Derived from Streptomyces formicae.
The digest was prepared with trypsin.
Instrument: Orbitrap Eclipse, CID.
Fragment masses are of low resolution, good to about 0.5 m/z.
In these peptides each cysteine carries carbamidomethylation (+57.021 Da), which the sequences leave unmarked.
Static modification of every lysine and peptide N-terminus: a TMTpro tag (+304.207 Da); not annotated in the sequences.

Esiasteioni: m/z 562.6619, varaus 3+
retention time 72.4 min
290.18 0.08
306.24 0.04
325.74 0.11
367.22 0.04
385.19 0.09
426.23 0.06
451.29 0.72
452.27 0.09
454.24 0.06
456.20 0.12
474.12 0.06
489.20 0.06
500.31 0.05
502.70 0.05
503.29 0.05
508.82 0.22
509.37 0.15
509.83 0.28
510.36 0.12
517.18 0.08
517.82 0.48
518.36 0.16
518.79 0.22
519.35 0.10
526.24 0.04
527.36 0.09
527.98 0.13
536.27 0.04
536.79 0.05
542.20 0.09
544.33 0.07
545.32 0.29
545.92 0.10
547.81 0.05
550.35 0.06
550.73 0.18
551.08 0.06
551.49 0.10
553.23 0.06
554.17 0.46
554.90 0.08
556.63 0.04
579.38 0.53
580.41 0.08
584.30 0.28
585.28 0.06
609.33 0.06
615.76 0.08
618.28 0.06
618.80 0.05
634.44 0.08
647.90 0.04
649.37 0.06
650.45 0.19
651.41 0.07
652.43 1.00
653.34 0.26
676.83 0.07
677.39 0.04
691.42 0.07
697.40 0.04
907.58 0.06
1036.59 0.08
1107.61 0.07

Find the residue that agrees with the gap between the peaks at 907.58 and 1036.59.
The spacing comes out at 129.01. That corresponds to glutamate (E), residue mass 129.04.

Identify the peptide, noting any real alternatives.
FSIPGTEAQK
Posterior probability: 0.99

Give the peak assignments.
b3 = 652.43, y1 = 451.29, y2 = 579.38, y7++ = 517.82, b8++ = 554.17, b8-H2O++ = 545.32, b3 M+1 = 653.34, y7-H2O++ = 508.82, y3 = 650.45, y3++ = 325.74, b7 = 1036.59, b3-H2O = 634.44, y2 M+1 = 580.41, y2++ = 290.18, y3 M+1 = 651.41, b8 = 1107.61, b6 = 907.58, b6++ = 454.24

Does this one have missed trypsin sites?
The peptide contains none.